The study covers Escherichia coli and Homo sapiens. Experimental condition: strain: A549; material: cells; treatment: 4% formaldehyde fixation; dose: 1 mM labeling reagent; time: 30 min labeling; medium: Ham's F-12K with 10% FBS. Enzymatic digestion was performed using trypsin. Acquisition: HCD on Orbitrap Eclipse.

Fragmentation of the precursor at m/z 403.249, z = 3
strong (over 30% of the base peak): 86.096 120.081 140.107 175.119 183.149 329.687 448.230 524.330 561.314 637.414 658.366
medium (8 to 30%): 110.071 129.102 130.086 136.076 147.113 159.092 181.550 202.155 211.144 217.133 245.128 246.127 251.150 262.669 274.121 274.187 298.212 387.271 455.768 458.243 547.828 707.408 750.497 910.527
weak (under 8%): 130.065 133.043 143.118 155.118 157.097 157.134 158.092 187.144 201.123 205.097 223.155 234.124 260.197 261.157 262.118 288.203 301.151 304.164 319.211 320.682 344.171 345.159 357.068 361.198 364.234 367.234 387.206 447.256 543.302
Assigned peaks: 86.096 is imm L/I, 110.071 is imm H, 133.043 is imm C(cam), 158.092 is y(1)-NH3+, 175.119 is y(1)+, 262.669 is y(4)++, 274.187 is y(2)+, 298.212 is b(2)+, 319.211 is y(5)++, 364.234 is internal LLH, 387.206 is internal C[+57.0215]LL, 387.271 is y(3)+, 447.256 is y(7)-NH3++, 455.768 is y(7)++, 458.243 is b(3)+, 524.330 is y(4)+, 547.828 is y(8)++, 637.414 is y(5)+, 750.497 is y(6)+, 910.527 is y(7)+
Best candidate: LK[+56.0262]C[+57.0215]LLHIVR, probability 0.90
Molecular formula: C55H98N16O12S
Calculated monoisotopic mass: 1206.7271 Da
Bonds covered: 8 of 8
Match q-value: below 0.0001
From protein: RRP12-like protein (RRP12, Q5JTH9)
Organism: Homo sapiens
Measured neutral mass: 1206.725 Da